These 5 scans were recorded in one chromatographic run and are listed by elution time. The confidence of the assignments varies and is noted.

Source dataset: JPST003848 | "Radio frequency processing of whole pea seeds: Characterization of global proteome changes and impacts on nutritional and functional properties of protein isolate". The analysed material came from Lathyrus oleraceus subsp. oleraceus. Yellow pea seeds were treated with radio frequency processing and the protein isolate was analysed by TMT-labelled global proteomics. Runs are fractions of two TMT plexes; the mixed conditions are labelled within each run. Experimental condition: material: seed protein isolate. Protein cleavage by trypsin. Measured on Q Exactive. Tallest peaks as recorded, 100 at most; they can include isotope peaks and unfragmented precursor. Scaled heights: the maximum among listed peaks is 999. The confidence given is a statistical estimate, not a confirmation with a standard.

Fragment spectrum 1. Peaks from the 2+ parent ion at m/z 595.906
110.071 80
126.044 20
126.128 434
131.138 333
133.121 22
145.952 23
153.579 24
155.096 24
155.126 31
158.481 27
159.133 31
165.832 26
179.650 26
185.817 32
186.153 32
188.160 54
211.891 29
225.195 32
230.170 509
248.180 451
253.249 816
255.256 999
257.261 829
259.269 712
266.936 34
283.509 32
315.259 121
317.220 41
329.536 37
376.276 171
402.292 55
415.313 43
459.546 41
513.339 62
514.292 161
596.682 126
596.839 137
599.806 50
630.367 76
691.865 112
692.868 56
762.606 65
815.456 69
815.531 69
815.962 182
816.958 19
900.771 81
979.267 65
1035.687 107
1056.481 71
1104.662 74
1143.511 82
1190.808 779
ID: no reliable match

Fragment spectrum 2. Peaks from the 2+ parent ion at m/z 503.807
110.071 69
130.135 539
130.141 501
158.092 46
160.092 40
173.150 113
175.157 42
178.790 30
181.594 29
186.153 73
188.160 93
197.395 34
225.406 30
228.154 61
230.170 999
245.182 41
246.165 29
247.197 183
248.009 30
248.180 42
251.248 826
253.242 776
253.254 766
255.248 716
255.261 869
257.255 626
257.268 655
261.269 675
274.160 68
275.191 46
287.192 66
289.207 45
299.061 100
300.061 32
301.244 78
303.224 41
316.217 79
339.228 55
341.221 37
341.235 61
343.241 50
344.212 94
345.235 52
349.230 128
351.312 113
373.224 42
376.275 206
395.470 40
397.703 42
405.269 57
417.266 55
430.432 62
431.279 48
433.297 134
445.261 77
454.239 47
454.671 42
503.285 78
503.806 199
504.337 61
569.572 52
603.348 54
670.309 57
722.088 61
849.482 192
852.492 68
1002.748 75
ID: unassigned

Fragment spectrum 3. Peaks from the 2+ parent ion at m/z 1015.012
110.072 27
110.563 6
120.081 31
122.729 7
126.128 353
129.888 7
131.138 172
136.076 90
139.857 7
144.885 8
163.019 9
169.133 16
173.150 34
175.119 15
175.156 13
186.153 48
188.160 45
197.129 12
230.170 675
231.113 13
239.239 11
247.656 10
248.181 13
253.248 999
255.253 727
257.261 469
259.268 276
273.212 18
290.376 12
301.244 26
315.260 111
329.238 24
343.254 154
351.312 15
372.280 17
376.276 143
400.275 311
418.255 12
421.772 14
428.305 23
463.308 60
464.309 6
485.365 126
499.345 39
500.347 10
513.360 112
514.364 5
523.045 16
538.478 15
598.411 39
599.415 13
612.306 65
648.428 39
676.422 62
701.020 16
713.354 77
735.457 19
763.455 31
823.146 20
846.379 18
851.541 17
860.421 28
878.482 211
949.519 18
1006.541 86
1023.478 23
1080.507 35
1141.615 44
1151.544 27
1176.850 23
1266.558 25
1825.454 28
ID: [+229.1629]-LGIYSDAGYFTC[+45.9877]SK[+229.1629]
Assignment confidence: highly likely, 90%
Identified fragments: 230.170: intact tag, 126.128: tag reporter, 400.275: b2, 878.482: b6, 131.138: tag reporter, 343.254: b1, 376.276: y1, 485.365: a3, 513.360: b3, 315.260: a1, 136.076: immonium Y, 1006.541: b8, 713.354: y4, 612.306: y3, 676.422: b4, 463.308: y2, 648.428: a4, 1080.507: y7, 120.081: immonium F, 763.455: b5, 860.421: y5, 1151.544: y8, 1266.558: y9, 1023.478: y6, 735.457: a5, 949.519: b7, 372.280: a2, 464.309: y2 M+1, 514.364: b3 M+1

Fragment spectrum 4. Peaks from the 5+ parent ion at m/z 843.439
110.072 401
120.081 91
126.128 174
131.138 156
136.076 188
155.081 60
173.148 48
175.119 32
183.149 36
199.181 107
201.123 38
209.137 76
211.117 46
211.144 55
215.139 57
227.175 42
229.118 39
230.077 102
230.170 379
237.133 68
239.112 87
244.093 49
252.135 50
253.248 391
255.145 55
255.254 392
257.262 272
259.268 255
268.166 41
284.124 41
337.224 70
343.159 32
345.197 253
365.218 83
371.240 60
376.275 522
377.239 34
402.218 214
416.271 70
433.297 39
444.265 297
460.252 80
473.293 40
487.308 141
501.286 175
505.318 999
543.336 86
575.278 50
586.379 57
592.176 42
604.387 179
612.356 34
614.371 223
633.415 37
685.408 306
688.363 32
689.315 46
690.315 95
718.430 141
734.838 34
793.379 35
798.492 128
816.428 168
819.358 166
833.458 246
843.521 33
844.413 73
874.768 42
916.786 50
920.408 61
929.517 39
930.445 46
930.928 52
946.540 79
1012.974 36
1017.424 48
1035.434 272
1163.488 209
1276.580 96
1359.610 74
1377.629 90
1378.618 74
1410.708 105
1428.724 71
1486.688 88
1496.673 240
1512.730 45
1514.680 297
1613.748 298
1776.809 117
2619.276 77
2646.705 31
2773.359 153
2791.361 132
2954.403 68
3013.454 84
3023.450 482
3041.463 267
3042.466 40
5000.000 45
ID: [+229.1629]-DVPC[+45.9877]ETDQLTHVYTFIIRPDATYSILIDNVEK[+229.1629]
Assignment confidence: highly likely, 90%
Identified fragments: 505.318: y2, 376.275: y1, 3023.450: b24-H2O, 110.072: immonium H, 230.170: intact tag, 1613.748: b12, 444.265: b2, 1514.680: b11, 1035.434: b7, 3041.463: b24, 345.197: b1, 833.458: y5, 1496.673: b11-H2O, 1163.488: b8, 136.076: immonium Y, 604.387: y3, 126.128: tag reporter, 816.428: y5-NH3, 819.358: b5, 131.138: tag reporter, 2773.359: b22-H2O, 487.308: y2-H2O, 718.430: y4, 2791.361: b22, 1776.809: b13, 199.181: internal II-CO, 230.077: internal DN, 1276.580: b9, 690.315: b4, 120.081: immonium F, 1377.629: b10, 1486.688: a11, 239.112: internal TH, 3013.454: a24, 946.540: y6, 2619.276: b20, 1359.610: b10-H2O, 416.271: a2, 237.133: internal HV, 2954.403: b23, 920.408: b6, 215.139: internal LT, 586.379: y3-H2O, 930.928: b14-NH3++, 244.093: internal DQ, 1017.424: b7-H2O, 211.117: internal TH-CO, 1512.730: b24-NH3++, 227.175: internal II, 592.176: internal PC[+45.9877]ETD, 284.124: internal PDA, 3042.466: b24 M+1, 229.118: internal ID, 929.517: y6-NH3, 201.123: internal SI, 1012.974: b15++, 343.159: internal IDN

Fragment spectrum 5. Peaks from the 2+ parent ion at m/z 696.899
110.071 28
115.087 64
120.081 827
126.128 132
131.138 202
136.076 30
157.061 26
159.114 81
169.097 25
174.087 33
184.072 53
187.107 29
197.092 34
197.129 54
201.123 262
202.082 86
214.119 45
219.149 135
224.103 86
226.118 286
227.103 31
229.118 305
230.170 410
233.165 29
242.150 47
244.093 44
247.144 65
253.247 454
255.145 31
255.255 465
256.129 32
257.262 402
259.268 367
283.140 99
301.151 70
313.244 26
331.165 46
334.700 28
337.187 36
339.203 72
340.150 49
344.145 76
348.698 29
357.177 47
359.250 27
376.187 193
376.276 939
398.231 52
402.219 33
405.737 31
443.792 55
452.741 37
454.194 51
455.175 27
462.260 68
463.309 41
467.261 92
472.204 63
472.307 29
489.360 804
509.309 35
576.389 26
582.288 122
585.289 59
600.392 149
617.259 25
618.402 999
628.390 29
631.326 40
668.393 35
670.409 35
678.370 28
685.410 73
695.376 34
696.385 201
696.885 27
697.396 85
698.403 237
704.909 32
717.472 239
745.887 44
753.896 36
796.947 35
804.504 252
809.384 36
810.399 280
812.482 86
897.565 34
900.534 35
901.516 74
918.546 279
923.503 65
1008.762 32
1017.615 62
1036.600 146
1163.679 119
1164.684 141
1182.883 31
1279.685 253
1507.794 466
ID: not identified